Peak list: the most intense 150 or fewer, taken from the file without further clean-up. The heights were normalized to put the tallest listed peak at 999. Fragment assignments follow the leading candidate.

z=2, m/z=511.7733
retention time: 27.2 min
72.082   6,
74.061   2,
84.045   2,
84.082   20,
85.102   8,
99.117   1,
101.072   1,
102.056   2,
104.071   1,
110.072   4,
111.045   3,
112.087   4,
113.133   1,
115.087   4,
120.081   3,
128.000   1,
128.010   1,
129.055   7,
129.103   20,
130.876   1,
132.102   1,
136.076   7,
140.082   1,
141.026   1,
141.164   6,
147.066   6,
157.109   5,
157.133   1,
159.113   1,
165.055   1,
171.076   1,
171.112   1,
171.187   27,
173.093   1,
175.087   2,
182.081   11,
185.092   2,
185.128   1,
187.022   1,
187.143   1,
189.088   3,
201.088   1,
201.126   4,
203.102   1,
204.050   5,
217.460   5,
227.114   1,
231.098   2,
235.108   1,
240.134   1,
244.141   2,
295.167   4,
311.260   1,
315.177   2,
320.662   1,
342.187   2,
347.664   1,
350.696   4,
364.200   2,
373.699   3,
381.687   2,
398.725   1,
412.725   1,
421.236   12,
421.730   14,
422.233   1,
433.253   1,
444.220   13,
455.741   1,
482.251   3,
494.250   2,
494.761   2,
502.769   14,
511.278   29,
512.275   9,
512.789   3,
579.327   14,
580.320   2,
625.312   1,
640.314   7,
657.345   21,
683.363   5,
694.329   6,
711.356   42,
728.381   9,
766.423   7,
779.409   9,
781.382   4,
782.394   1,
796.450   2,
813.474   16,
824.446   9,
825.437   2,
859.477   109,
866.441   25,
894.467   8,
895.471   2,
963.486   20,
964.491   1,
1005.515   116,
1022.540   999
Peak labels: 182.081 -> y1 +Y, 295.167 -> y2 +L, 579.327 -> y5 +GRA, 779.409 -> y7 +AE, 866.441 -> y8 +S, 244.141 -> b2 +RS, 315.177 -> b3 +A, 444.220 -> b4 +E, 657.345 -> b6 +GR, 728.381 -> b7 +A, 421.236 -> b8^2 +L, 227.114 -> b2-17, 640.314 -> b6-17, 320.662 -> b6-17^2, 711.356 -> b7-17, 824.446 -> b8-17, 412.725 -> b8-17^2, 502.769 -> precursor-18^2, 1022.540 -> precursor, 84.045 -> immonium E-18, 102.056 -> immonium E, 112.087 -> immonium R-17, 136.076 -> immonium Y
Match: RSAEGRALY (high)
Modifications: none; Chemical formula: C43H71N15O14; Theoretical neutral mass: 1021.5305 Da; Backbone bonds with an ion: 7 of 8; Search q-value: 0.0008; From protein: F-box only protein 17 (FBXO17, Q96EF6); Residues: 67-75; Observed mass: 1021.532 Da

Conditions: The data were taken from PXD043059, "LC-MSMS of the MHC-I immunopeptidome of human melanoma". organism=Homo sapiens. Conditions of this sample: extract: MHC class I immunoprecipitated peptides. Proteolytic digestion was not part of the sample preparation. Acquisition instrument: orbitrap.